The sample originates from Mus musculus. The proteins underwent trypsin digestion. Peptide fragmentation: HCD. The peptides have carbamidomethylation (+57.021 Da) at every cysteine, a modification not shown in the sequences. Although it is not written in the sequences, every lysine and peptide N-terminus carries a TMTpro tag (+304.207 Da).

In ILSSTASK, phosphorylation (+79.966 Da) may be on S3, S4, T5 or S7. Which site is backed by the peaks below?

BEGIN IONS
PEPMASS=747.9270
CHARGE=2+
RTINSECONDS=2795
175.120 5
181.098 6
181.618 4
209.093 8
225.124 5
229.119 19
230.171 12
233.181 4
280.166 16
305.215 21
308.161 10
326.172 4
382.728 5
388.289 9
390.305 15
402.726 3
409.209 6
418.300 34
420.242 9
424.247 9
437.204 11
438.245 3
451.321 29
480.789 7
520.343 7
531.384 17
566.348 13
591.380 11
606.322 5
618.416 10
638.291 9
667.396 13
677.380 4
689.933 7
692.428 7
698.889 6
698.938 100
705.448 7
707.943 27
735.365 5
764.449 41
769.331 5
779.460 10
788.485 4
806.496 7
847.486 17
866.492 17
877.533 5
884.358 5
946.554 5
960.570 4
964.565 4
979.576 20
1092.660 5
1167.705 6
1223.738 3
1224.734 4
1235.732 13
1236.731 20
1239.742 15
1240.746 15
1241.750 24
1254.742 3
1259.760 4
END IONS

The modification is located at S7, i.e. ILSSTAS(ph)K. b5 at 806.496 and b6 at 877.533: consistent with S7, not with T5. S7 fits b4 at 705.448, b5 at 806.496 and b6 at 877.533; the alternative, S4, fails to. b3 at 618.416, b4 at 705.448 and b5 at 806.496 will fit S7 but will not fit S3.

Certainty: 0.99
Annotation: cleaved tag (305.215) | a1 (390.305) | b1 (418.300) | y1 (451.321) | y2-H3PO4 (520.343) | b2 (531.384) | y3-H3PO4 (591.380) | b3 (618.416) | y4-H3PO4 (692.428) | prec-H3PO4^2 (698.938) | b4 (705.448) | y5-H3PO4 (779.460) | b5-H2O (788.485) | b5 (806.496) | y6-H3PO4 (866.492) | b6 (877.533) | b7-H3PO4 (946.554) | y7-H3PO4 (979.576)